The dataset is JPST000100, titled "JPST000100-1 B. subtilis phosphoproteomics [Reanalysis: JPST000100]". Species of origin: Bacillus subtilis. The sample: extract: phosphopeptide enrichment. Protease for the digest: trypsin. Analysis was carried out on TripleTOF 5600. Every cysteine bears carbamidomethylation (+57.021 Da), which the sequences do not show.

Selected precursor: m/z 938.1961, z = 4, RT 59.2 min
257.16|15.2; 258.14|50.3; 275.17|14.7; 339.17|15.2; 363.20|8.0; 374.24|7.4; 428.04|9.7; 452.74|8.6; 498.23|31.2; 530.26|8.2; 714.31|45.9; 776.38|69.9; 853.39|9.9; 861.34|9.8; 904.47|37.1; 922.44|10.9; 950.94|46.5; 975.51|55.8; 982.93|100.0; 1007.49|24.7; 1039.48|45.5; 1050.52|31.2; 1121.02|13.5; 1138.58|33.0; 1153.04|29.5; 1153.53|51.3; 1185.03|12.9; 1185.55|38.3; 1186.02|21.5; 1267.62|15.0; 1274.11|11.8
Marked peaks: none made
Peptide call: unknown